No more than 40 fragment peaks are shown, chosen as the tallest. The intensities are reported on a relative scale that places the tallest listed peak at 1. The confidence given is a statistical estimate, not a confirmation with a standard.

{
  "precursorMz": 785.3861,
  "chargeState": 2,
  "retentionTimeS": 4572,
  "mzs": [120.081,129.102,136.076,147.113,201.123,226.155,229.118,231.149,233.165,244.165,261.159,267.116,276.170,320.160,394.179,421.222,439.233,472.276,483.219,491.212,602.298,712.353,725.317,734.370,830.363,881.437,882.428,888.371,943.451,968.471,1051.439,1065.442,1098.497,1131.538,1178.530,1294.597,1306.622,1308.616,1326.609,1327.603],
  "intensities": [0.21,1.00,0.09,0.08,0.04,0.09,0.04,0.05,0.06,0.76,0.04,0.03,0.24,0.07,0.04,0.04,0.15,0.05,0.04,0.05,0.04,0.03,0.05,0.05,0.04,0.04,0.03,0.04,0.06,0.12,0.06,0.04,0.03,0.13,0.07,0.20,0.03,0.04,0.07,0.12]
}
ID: FKYYSFFDLDPK 0.85 or FKYYSFFDLN(+0.98)PK 0.05
Different peptides fit this precursor.
Molecular formula: C79H104N14O20; Calculated monoisotopic mass: 1568.7551 Da; Matched intensity: 81%; Bond coverage: 8 of 11; Measured neutral mass: 1568.758 Da
Ions assigned for the first candidate: immonium F 120.081 | y1-H2O 129.102 | immonium Y 136.076 | y1 147.113 | DL-CO internal 201.123 | y2-H2O 226.155 | DL internal 229.118 | y2 244.165 | b2 276.170 | b3-H2O 421.222 | b3 439.233 | y4 472.276 | FDLD internal 491.212 | b4 602.298 | y6 734.370 | y7 881.437 | y8 968.471 | b8 1098.497 | y9 1131.538 | y10 1294.597 | b10 1326.609 | b10 M+1 1327.603

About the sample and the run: The sample originates from Homo sapiens. Sample details: extract: whole proteome; method: triplex SILAC (light/medium/heavy), basic reversed-phase fractionation, Q Exactive; silac mix: light DMSO, medium lenalidomide 1 uM, heavy lenalidomide 10 uM; fraction: 03. The peptides result from digestion with trypsin. Which fragmentation method? HCD.